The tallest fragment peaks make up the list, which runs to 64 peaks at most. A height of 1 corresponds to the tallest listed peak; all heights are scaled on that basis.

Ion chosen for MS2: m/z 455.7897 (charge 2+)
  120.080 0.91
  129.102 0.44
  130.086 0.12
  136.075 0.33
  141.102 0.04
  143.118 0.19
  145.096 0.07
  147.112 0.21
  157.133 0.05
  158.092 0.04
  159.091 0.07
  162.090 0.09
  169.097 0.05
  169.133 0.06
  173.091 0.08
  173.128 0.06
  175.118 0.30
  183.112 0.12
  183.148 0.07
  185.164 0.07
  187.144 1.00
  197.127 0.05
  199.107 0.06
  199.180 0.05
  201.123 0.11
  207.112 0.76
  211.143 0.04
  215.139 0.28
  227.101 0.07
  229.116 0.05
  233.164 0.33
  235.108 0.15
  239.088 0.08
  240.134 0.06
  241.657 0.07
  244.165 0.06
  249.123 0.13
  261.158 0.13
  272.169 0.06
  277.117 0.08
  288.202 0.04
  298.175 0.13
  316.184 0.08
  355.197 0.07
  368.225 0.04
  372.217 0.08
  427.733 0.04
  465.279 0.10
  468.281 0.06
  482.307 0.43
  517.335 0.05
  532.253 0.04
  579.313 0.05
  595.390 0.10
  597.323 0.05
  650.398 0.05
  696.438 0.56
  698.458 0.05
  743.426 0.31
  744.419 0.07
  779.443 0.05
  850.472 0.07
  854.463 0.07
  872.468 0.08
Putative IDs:
1. TITLPPLR (99%)
PTMs: none; Calculated mass: 909.5648 Da; Mass error: +0.1 ppm; Share of listed intensity explained: 33%; Backbone bonds with an ion: 5 of 7; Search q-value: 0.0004; Stretches of unproven order: T1-I2
Marked peaks:
158.09 y1-NH3
175.12 y1
187.14 a2
197.13 b2-H2O
215.14 b2
241.66 y4++
288.20 y2
298.18 b3-H2O
316.18 b3
368.23 y3-NH3
465.28 y4-NH3
482.31 y4
595.39 y5
696.44 y6

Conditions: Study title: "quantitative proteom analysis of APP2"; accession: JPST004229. The sample originates from Arabidopsis thaliana. Proteolysis was carried out with trypsin. Which instrument and fragmentation? Orbitrap Exploris 480 and HCD.